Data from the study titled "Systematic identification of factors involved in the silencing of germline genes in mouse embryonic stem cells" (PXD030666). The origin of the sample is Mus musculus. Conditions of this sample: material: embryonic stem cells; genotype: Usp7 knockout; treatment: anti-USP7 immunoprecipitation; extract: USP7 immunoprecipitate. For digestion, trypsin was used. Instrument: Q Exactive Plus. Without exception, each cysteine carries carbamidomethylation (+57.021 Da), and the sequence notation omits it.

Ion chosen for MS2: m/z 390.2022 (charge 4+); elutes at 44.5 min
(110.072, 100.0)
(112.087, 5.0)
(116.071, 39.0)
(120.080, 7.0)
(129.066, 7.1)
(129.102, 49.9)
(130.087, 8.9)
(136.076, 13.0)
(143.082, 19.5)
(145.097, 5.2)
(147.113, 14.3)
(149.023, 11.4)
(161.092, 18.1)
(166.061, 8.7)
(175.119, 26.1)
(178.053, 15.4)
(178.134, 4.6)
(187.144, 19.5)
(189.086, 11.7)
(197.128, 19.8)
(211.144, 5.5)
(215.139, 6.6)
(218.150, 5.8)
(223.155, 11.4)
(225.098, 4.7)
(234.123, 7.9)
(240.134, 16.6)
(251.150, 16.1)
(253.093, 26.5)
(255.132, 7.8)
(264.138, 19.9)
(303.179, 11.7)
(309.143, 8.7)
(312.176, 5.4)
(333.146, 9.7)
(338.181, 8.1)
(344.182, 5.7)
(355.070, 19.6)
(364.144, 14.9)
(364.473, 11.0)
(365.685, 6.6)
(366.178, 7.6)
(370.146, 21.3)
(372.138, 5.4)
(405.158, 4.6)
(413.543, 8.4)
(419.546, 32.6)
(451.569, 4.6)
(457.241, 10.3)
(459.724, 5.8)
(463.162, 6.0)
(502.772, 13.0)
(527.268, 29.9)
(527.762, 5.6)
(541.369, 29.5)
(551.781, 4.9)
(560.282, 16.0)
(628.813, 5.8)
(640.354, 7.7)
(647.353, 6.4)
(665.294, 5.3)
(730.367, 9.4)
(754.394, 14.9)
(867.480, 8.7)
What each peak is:
110.072	Imm-H
112.087	Imm-R-NH3
161.092	a2+
175.119	y1+
189.086	b2+
255.132	y5-H2O++
264.138	y5++
303.179	y3+
338.181	int. LHS
366.178	int. LHD
419.546	y11+++
457.241	y12+++
459.724	b8++
502.772	y9++
527.268	y5+
560.282	y10++
628.813	y11++
640.354	y6+
754.394	y7+
867.480	y8+
Candidates, best first:
#1 STLHDHLNLHSGAR (0.99)
Molecular formula: C65H104N24O21
Bonds covered: 10 of 13
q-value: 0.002
Protein: Zinc finger and BTB domain containing 12 (Zbtb12, Q9Z150)
Taxon: Mus musculus
Residues whose order the peaks leave open: S1-T2, H10-S11, G12-A13